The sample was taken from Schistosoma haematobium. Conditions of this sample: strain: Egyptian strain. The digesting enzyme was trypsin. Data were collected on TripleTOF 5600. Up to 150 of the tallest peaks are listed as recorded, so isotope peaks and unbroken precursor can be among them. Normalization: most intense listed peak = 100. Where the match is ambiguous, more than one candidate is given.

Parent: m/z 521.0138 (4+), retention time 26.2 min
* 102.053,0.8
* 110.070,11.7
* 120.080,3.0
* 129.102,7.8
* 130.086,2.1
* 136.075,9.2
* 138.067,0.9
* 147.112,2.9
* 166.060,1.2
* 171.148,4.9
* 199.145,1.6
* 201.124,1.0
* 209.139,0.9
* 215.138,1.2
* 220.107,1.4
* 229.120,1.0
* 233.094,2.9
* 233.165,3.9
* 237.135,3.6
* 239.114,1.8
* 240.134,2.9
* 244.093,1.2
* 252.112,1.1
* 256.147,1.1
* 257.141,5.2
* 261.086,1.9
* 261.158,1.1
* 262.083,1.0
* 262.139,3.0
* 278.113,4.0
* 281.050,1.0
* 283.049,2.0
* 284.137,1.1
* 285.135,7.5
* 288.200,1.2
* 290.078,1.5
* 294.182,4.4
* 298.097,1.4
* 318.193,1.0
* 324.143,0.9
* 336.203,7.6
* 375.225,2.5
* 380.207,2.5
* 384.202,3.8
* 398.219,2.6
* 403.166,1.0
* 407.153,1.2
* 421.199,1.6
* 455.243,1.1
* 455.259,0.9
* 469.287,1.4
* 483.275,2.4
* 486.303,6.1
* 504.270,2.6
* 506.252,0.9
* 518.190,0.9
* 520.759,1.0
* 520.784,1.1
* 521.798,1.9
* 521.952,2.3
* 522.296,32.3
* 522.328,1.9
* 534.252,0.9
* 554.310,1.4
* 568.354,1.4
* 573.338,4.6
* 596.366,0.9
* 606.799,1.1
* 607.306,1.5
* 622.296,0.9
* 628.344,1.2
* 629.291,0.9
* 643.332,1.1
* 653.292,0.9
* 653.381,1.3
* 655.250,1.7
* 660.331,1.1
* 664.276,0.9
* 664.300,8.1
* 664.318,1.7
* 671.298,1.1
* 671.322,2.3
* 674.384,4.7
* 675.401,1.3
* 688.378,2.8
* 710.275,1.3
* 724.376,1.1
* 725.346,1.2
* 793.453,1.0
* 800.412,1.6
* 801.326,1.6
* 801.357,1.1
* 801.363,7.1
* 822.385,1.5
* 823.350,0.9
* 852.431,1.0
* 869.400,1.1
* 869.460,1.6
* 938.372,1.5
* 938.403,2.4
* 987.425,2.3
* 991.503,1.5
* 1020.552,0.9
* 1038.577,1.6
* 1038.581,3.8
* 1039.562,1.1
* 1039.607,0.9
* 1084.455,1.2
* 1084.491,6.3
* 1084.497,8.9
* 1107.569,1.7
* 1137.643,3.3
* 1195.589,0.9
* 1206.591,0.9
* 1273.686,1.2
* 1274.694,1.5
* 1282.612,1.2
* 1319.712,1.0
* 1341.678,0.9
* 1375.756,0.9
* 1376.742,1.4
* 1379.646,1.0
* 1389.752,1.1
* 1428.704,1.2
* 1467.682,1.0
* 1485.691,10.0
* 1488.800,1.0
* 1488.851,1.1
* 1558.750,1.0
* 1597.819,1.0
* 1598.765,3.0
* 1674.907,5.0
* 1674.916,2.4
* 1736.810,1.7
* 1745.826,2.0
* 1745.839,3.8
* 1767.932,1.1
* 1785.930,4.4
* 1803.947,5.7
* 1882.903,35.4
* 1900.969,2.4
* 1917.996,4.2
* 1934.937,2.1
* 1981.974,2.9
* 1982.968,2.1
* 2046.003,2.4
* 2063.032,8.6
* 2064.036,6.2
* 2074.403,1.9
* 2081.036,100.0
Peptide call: VVHFIGSEKPWHC(cam)ELDK [0.99]
Calculated mass: 2080.0200 Da
Precursor error: +2.9 ppm
Bonds covered: 16 of 16
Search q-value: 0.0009
Protein: glycogenin glucosyltransferase (MS3_09086, A0A095A061)
Location: 171-187
Measured neutral mass: 2080.026 Da
Annotated peaks: 110.070 = imm. H, 120.080 = imm. F, 129.102 = y1-H2O, 130.086 = y1-NH3, 147.112 = y1, 171.148 = a2, 199.145 = b2, 262.139 = y2, 318.193 = b3-H2O, 324.143 = y5-NH3^2, 336.203 = b3, 375.225 = y3, 384.202 = internal-VHF, 398.219 = internal-HFI, 403.166 = internal-C(cam)EL, 421.199 = internal-PWH, 455.243 = internal-HFIG, 483.275 = b4, 504.270 = y4, 596.366 = b5, 606.799 = y9^2, 607.306 = b15^3, 653.381 = b6, 664.300 = y5, 671.322 = y10^2, 710.275 = internal-PWHC(cam)E, 801.363 = y6, 869.460 = b8, 987.425 = y7, 991.503 = y16^2, 1084.491 = y8, 1467.682 = y12-H2O, 1485.691 = y12, 1598.765 = y13, 1745.826 = y14, 1882.903 = y15, 1934.937 = b16, 1981.974 = y16, 1982.968 = y16 isotope, 2081.036 = precursor